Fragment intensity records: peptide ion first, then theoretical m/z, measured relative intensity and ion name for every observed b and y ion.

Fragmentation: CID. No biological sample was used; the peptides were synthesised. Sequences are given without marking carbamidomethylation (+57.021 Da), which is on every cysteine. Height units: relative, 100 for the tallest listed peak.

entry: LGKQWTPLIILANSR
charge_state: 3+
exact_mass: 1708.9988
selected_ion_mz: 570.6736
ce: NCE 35
ions:
- mz: 171.113
  intensity: 0.1
  ann: "b2"
- mz: 175.119
  intensity: 0.5
  ann: "y1"
- mz: 214.137
  intensity: 0.1
  ann: "b4²⁺"
- mz: 224.119
  intensity: 0.1
  ann: "y4²⁺"
- mz: 262.151
  intensity: 2.1
  ann: "y2"
- mz: 280.661
  intensity: 2.7
  ann: "y5²⁺"
- mz: 299.208
  intensity: 1.3
  ann: "b3"
- mz: 307.176
  intensity: 0.1
  ann: "b5²⁺"
- mz: 337.203
  intensity: 11.2
  ann: "y6²⁺"
- mz: 357.700
  intensity: 4.4
  ann: "b6²⁺"
- mz: 376.194
  intensity: 30.4
  ann: "y3"
- mz: 393.745
  intensity: 6.3
  ann: "y7²⁺"
- mz: 406.227
  intensity: 1.0
  ann: "b7²⁺"
- mz: 427.266
  intensity: 1.1
  ann: "b4"
- mz: 447.231
  intensity: 100.0
  ann: "y4"
- mz: 450.287
  intensity: 0.2
  ann: "y8²⁺"
- mz: 462.769
  intensity: 17.3
  ann: "b8²⁺"
- mz: 498.814
  intensity: 19.2
  ann: "y9²⁺"
- mz: 519.311
  intensity: 37.5
  ann: "b9²⁺"
- mz: 549.338
  intensity: 8.2
  ann: "y10²⁺"
- mz: 560.315
  intensity: 66.7
  ann: "y5"
- mz: 575.853
  intensity: 11.1
  ann: "b10²⁺"
- mz: 613.346
  intensity: 8.1
  ann: "b5"
- mz: 632.395
  intensity: 65.9
  ann: "b11²⁺"
- mz: 642.377
  intensity: 0.4
  ann: "y11²⁺"
- mz: 667.913
  intensity: 32.0
  ann: "b12²⁺"
- mz: 673.399
  intensity: 51.6
  ann: "y6"
- mz: 706.406
  intensity: 0.5
  ann: "y12²⁺"
- mz: 714.393
  intensity: 27.7
  ann: "b6"
- mz: 724.935
  intensity: 6.3
  ann: "b13²⁺"
- mz: 768.451
  intensity: 3.0
  ann: "b14²⁺"
- mz: 770.454
  intensity: 1.7
  ann: "y13²⁺"
- mz: 786.483
  intensity: 14.8
  ann: "y7"
- mz: 798.965
  intensity: 1.2
  ann: "y14²⁺"
- mz: 811.446
  intensity: 0.9
  ann: "b7"
- mz: 899.567
  intensity: 1.9
  ann: "y8"
- mz: 924.530
  intensity: 9.6
  ann: "b8"
- mz: 996.620
  intensity: 2.8
  ann: "y9"
- mz: 1037.614
  intensity: 13.1
  ann: "b9"
- mz: 1097.668
  intensity: 0.2
  ann: "y10"
- mz: 1150.698
  intensity: 3.9
  ann: "b10"
- mz: 1263.782
  intensity: 0.1
  ann: "b11"

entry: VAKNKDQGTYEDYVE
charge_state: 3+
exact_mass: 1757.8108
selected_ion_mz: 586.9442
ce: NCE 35
ions:
- mz: 171.113
  intensity: 0.1
  ann: "b2"
- mz: 207.129
  intensity: 0.1
  ann: "b4²⁺"
- mz: 247.129
  intensity: 4.1
  ann: "y2"
- mz: 271.176
  intensity: 0.1
  ann: "b5²⁺"
- mz: 299.208
  intensity: 0.1
  ann: "b3"
- mz: 328.690
  intensity: 0.2
  ann: "b6²⁺"
- mz: 410.192
  intensity: 0.6
  ann: "y3"
- mz: 413.251
  intensity: 0.1
  ann: "b4"
- mz: 421.230
  intensity: 0.1
  ann: "b8²⁺"
- mz: 471.754
  intensity: 0.4
  ann: "b9²⁺"
- mz: 525.219
  intensity: 0.6
  ann: "y4"
- mz: 553.285
  intensity: 0.8
  ann: "b10²⁺"
- mz: 617.807
  intensity: 1.4
  ann: "b11²⁺"
- mz: 654.262
  intensity: 0.2
  ann: "y5"
- mz: 656.373
  intensity: 0.2
  ann: "b6"
- mz: 673.791
  intensity: 0.1
  ann: "y11²⁺"
- mz: 675.320
  intensity: 4.8
  ann: "b12²⁺"
- mz: 730.812
  intensity: 0.1
  ann: "y12²⁺"
- mz: 756.852
  intensity: 42.4
  ann: "b13²⁺"
- mz: 784.431
  intensity: 0.2
  ann: "b7"
- mz: 794.860
  intensity: 0.8
  ann: "y13²⁺"
- mz: 806.386
  intensity: 100.0
  ann: "b14²⁺"
- mz: 817.325
  intensity: 0.1
  ann: "y6"
- mz: 830.378
  intensity: 0.3
  ann: "y14²⁺"
- mz: 841.453
  intensity: 0.1
  ann: "b8"
- mz: 918.373
  intensity: 0.1
  ann: "y7"
- mz: 942.500
  intensity: 0.1
  ann: "b9"
- mz: 975.394
  intensity: 0.1
  ann: "y8"
- mz: 1103.453
  intensity: 0.1
  ann: "y9"
- mz: 1105.564
  intensity: 0.1
  ann: "b10"
- mz: 1234.606
  intensity: 0.1
  ann: "b11"

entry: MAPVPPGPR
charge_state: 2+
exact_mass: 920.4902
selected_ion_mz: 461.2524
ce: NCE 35
ions:
- mz: 175.119
  intensity: 1.6
  ann: "y1"
- mz: 203.085
  intensity: 3.1
  ann: "b2"
- mz: 262.153
  intensity: 5.4
  ann: "y5²⁺"
- mz: 272.172
  intensity: 0.1
  ann: "y2"
- mz: 300.138
  intensity: 2.3
  ann: "b3"
- mz: 329.193
  intensity: 0.1
  ann: "y3"
- mz: 360.214
  intensity: 100.0
  ann: "y7²⁺"
- mz: 395.732
  intensity: 1.3
  ann: "y8²⁺"
- mz: 399.206
  intensity: 6.4
  ann: "b4"
- mz: 426.246
  intensity: 0.3
  ann: "y4"
- mz: 496.259
  intensity: 0.2
  ann: "b5"
- mz: 523.299
  intensity: 13.5
  ann: "y5"
- mz: 593.312
  intensity: 0.1
  ann: "b6"
- mz: 622.367
  intensity: 0.9
  ann: "y6"
- mz: 650.333
  intensity: 0.1
  ann: "b7"
- mz: 719.420
  intensity: 10.1
  ann: "y7"
- mz: 747.386
  intensity: 0.1
  ann: "b8"
- mz: 790.457
  intensity: 0.5
  ann: "y8"

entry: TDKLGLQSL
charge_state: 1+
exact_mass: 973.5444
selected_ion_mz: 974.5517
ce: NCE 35
ions:
- mz: 345.177
  intensity: 6.5
  ann: "b3"
- mz: 347.193
  intensity: 3.2
  ann: "y3"
- mz: 458.261
  intensity: 21.8
  ann: "b4"
- mz: 460.277
  intensity: 1.9
  ann: "y4"
- mz: 515.282
  intensity: 16.4
  ann: "b5"
- mz: 517.298
  intensity: 5.5
  ann: "y5"
- mz: 628.366
  intensity: 91.6
  ann: "b6"
- mz: 630.382
  intensity: 21.1
  ann: "y6"
- mz: 756.425
  intensity: 100.0
  ann: "b7"
- mz: 758.477
  intensity: 65.8
  ann: "y7"
- mz: 843.457
  intensity: 74.0
  ann: "b8"
- mz: 873.504
  intensity: 3.2
  ann: "y8"

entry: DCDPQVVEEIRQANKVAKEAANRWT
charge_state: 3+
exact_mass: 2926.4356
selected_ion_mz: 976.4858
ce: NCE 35
ions:
- mz: 276.065
  intensity: 0.1
  ann: "b2"
- mz: 306.145
  intensity: 0.1
  ann: "y2"
- mz: 324.167
  intensity: 0.1
  ann: "y5²⁺"
- mz: 391.092
  intensity: 0.8
  ann: "b3"
- mz: 424.206
  intensity: 0.3
  ann: "y7²⁺"
- mz: 462.246
  intensity: 0.4
  ann: "y3"
- mz: 488.145
  intensity: 0.1
  ann: "b4"
- mz: 488.254
  intensity: 0.1
  ann: "y8²⁺"
- mz: 523.773
  intensity: 0.2
  ann: "y9²⁺"
- mz: 573.307
  intensity: 0.2
  ann: "y10²⁺"
- mz: 576.289
  intensity: 1.0
  ann: "y4"
- mz: 616.203
  intensity: 0.5
  ann: "b5"
- mz: 637.354
  intensity: 0.7
  ann: "y11²⁺"
- mz: 647.326
  intensity: 1.5
  ann: "y5"
- mz: 671.309
  intensity: 0.2
  ann: "b11²⁺"
- mz: 694.376
  intensity: 0.6
  ann: "y12²⁺"
- mz: 715.272
  intensity: 1.8
  ann: "b6"
- mz: 718.363
  intensity: 4.4
  ann: "y6"
- mz: 729.894
  intensity: 0.4
  ann: "y13²⁺"
- mz: 735.338
  intensity: 0.2
  ann: "b12²⁺"
- mz: 770.857
  intensity: 0.3
  ann: "b13²⁺"
- mz: 793.924
  intensity: 0.2
  ann: "y14²⁺"
- mz: 814.340
  intensity: 2.0
  ann: "b7"
- mz: 847.406
  intensity: 100.0
  ann: "y7"
- mz: 871.974
  intensity: 0.8
  ann: "y15²⁺"
- mz: 891.926
  intensity: 0.4
  ann: "b15²⁺"
- mz: 928.516
  intensity: 4.4
  ann: "y16²⁺"
- mz: 941.460
  intensity: 4.0
  ann: "b16²⁺"
- mz: 943.383
  intensity: 1.8
  ann: "b8"
- mz: 975.501
  intensity: 0.1
  ann: "y8"
- mz: 1041.026
  intensity: 2.9
  ann: "b18²⁺"
- mz: 1046.538
  intensity: 7.0
  ann: "y9"
- mz: 1057.559
  intensity: 5.7
  ann: "y18²⁺"
- mz: 1072.425
  intensity: 0.7
  ann: "b9"
- mz: 1105.547
  intensity: 0.4
  ann: "b19²⁺"
- mz: 1107.093
  intensity: 9.4
  ann: "y19²⁺"
- mz: 1141.066
  intensity: 0.9
  ann: "b20²⁺"
- mz: 1145.606
  intensity: 3.0
  ann: "y10"
- mz: 1156.627
  intensity: 4.5
  ann: "y20²⁺"
- mz: 1176.584
  intensity: 1.0
  ann: "b21²⁺"
- mz: 1185.509
  intensity: 0.4
  ann: "b10"
- mz: 1220.656
  intensity: 1.1
  ann: "y21²⁺"
- mz: 1233.606
  intensity: 0.4
  ann: "b22²⁺"
- mz: 1269.183
  intensity: 9.1
  ann: "y22²⁺"
- mz: 1273.701
  intensity: 0.4
  ann: "y11"
- mz: 1311.656
  intensity: 0.1
  ann: "b23²⁺"
- mz: 1341.610
  intensity: 0.4
  ann: "b11"
- mz: 1387.744
  intensity: 0.3
  ann: "y12"
- mz: 1404.696
  intensity: 0.1
  ann: "b24²⁺"
- mz: 1406.712
  intensity: 0.1
  ann: "y24²⁺"
- mz: 1458.781
  intensity: 0.1
  ann: "y13"
- mz: 1469.669
  intensity: 0.2
  ann: "b12"
- mz: 1540.706
  intensity: 0.4
  ann: "b13"
- mz: 1586.840
  intensity: 0.1
  ann: "y14"
- mz: 1654.749
  intensity: 0.3
  ann: "b14"
- mz: 1782.844
  intensity: 0.1
  ann: "b15"
- mz: 1856.025
  intensity: 0.1
  ann: "y16"
- mz: 1881.912
  intensity: 0.1
  ann: "b16"
- mz: 1952.949
  intensity: 0.1
  ann: "b17"

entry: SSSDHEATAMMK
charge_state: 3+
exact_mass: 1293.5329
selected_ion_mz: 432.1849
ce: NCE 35
ions:
- mz: 147.113
  intensity: 3.8
  ann: "y1"
- mz: 175.071
  intensity: 9.8
  ann: "b2"
- mz: 205.101
  intensity: 0.2
  ann: "y3²⁺"
- mz: 257.598
  intensity: 0.8
  ann: "b5²⁺"
- mz: 262.103
  intensity: 1.5
  ann: "b3"
- mz: 278.153
  intensity: 1.0
  ann: "y2"
- mz: 291.143
  intensity: 0.5
  ann: "y5²⁺"
- mz: 322.120
  intensity: 0.4
  ann: "b6²⁺"
- mz: 326.661
  intensity: 0.6
  ann: "y6²⁺"
- mz: 357.638
  intensity: 1.7
  ann: "b7²⁺"
- mz: 377.130
  intensity: 1.3
  ann: "b4"
- mz: 391.183
  intensity: 1.8
  ann: "y7²⁺"
- mz: 408.162
  intensity: 4.1
  ann: "b8²⁺"
- mz: 409.194
  intensity: 3.3
  ann: "y3"
- mz: 443.680
  intensity: 0.2
  ann: "b9²⁺"
- mz: 459.712
  intensity: 3.9
  ann: "y8²⁺"
- mz: 480.231
  intensity: 2.5
  ann: "y4"
- mz: 509.201
  intensity: 0.8
  ann: "b10²⁺"
- mz: 514.189
  intensity: 1.1
  ann: "b5"
- mz: 517.226
  intensity: 4.5
  ann: "y9²⁺"
- mz: 560.742
  intensity: 100.0
  ann: "y10²⁺"
- mz: 574.721
  intensity: 0.5
  ann: "b11²⁺"
- mz: 581.279
  intensity: 2.6
  ann: "y5"
- mz: 604.258
  intensity: 15.9
  ann: "y11²⁺"
- mz: 643.232
  intensity: 0.3
  ann: "b6"
- mz: 652.316
  intensity: 2.0
  ann: "y6"
- mz: 714.269
  intensity: 0.8
  ann: "b7"
- mz: 781.358
  intensity: 0.7
  ann: "y7"
- mz: 815.317
  intensity: 0.1
  ann: "b8"
- mz: 886.354
  intensity: 0.1
  ann: "b9"
- mz: 918.417
  intensity: 0.1
  ann: "y8"
- mz: 1017.394
  intensity: 0.2
  ann: "b10"